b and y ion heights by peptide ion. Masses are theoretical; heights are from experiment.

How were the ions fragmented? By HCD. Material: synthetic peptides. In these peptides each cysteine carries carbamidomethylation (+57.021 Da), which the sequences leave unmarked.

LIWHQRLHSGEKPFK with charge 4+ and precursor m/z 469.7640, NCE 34
147.113/100 (y1),
488.600/94 (y12^3),
732.397/80 (y12^2),
550.627/79 (y13^3),
391.234/60 (y3),
663.867/60 (y11^2),
588.322/31 (y14^3),
294.181/25 (y2),
792.425/25 (y7),
825.437/20 (y13^2),
227.175/17 (b2),
679.360/14 (b11^2),
705.393/13 (y6),
599.838/11 (y10^2),
519.329/8 (y4),
743.407/8 (b12^2),
465.246/7 (y8^2),
678.372/7 (b5),
196.121/6 (y3^2),
442.914/6 (y11^3),
528.292/6 (b13^3),
929.484/6 (y8),
396.716/5 (y7^2)

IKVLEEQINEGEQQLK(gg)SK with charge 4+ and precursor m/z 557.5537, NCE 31
476.283/100 (y3),
840.483/76 (b7),
589.367/64 (y4),
234.145/63 (y2),
637.820/51 (y10^2),
717.425/40 (y5),
845.484/32 (y6),
1031.548/29 (y8),
580.799/27 (y9^2),
242.186/26 (b2),
712.424/26 (b6),
147.113/25 (y1),
477.287/25 (b8^2),
694.362/25 (y11^2),
583.381/17 (b5),
341.255/16 (b3),
516.278/15 (y8^2),
454.339/13 (b4),
627.340/13 (b11^2),
197.127/11 (y4^3),
420.745/11 (b7^2),
953.567/11 (b8),
356.716/10 (b6^2),
974.527/8 (y7)

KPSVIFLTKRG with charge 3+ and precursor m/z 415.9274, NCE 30
461.283/100 (y4),
559.340/77 (y10^2),
721.436/71 (y6),
574.367/66 (y5),
525.340/35 (b5),
834.520/34 (y7),
360.235/22 (y3),
510.814/21 (y9^2),
412.255/20 (b4),
672.408/19 (b6),
1020.620/15 (y9),
361.221/14 (y6^2),
417.763/13 (y7^2),
287.687/12 (y5^2),
933.588/12 (y8),
157.097/9 (b3^2),
226.155/9 (b2),
231.145/9 (y4^2),
467.298/9 (y8^2),
232.140/5 (y2),
313.187/3 (b3),
785.492/3 (b7)

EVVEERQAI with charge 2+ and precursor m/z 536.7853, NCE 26
844.452/100 (y7),
745.384/94 (y6),
229.118/59 (b2),
616.341/44 (y5),
422.730/30 (y7^2),
487.299/19 (y4),
132.102/18 (y1),
203.139/11 (y2),
328.187/8 (b3),
941.469/8 (b8),
471.238/7 (b8^2),
870.432/6 (b7),
373.196/4 (y6^2),
435.719/4 (b7^2),
457.229/4 (b4),
742.373/4 (b6),
472.264/2 (y8^2),
943.521/2 (y8),
331.198/1 (y3),
586.272/1 (b5)

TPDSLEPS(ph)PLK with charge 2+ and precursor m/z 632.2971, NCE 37
147.113/100 (y1),
357.250/66 (y3),
621.301/54 (y5),
260.197/48 (y2),
199.108/34 (b2),
314.135/26 (b3),
950.459/25 (y8),
401.167/24 (b4),
643.293/15 (b6),
524.248/14 (y4),
514.251/11 (b5),
863.427/7 (y7)

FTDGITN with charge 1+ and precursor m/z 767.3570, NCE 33
421.172/100 (b4),
234.108/73 (y2),
249.123/51 (b2),
364.150/25 (b3),
534.256/17 (b5),
133.061/16 (y1)

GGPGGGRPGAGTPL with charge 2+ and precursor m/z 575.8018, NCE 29
229.155/100 (y2),
922.449/63 (b12),
518.780/34 (y12^2),
539.268/8 (b7),
882.479/7 (y10),
939.501/7 (y11),
461.728/6 (b12^2),
510.254/5 (b13^2),
612.335/5 (y7),
269.124/4 (b4),
764.380/4 (b10),
825.458/4 (y9),
326.146/3 (b5),
821.401/3 (b11),
212.103/2 (b3),
330.202/2 (y3),
547.291/2 (y13^2)

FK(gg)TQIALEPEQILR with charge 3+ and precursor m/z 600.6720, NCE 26
755.441/100 (y6),
378.224/60 (y6^2),
803.441/28 (b6),
884.484/17 (y7),
1045.568/13 (b8),
732.404/12 (b5),
916.525/12 (b7),
997.568/12 (y8),
402.224/11 (b6^2),
523.287/6 (b8^2),
529.346/6 (y4),
458.766/5 (b7^2),
619.320/5 (b4),
658.388/5 (y5),
366.706/4 (b5^2),
175.119/3 (y1),
288.203/3 (y2),
390.214/3 (b2),
401.287/3 (y3),
442.745/2 (y7^2),
1068.605/2 (y9),
491.261/1 (b3)

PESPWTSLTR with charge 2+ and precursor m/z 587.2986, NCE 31
947.495/100 (y8),
860.462/91 (y7),
227.103/71 (b2),
314.135/52 (b3),
1076.537/32 (y9),
430.735/31 (y7^2),
577.330/25 (y5),
175.119/20 (y1),
763.410/19 (y6),
474.251/18 (y8^2),
476.283/13 (y4),
382.208/4 (y6^2),
276.167/3 (y2),
389.251/3 (y3)

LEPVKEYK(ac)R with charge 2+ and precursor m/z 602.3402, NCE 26
481.277/100 (y7^2),
961.547/17 (y7),
765.425/9 (y5),
243.134/7 (b2),
637.330/5 (y4),
545.798/4 (y8^2),
383.216/3 (y5^2),
508.288/2 (y3),
864.494/2 (y6),
175.119/1 (y1),
432.751/1 (y6^2)

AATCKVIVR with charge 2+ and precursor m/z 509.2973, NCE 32
438.260/100 (y7^2),
486.340/71 (y4),
774.465/69 (y6),
614.435/68 (y5),
875.513/56 (y7),
387.736/46 (y6^2),
473.779/46 (y8^2),
387.271/32 (y3),
143.081/28 (b2),
175.119/28 (y1),
274.187/13 (y2),
244.129/9 (b3),
631.323/9 (b6),
946.550/5 (y8),
307.721/4 (y5^2),
404.160/4 (b4),
744.407/4 (b7),
843.476/4 (b8),
532.255/3 (b5)

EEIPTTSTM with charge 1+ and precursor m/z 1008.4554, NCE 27
637.286/100 (y6),
750.370/9 (y7),
259.092/7 (b2),
372.177/5 (b3),
439.186/4 (y4),
758.357/4 (b7),
251.106/3 (y2),
540.233/3 (y5),
671.325/3 (b6),
570.277/2 (b5),
859.404/2 (b8)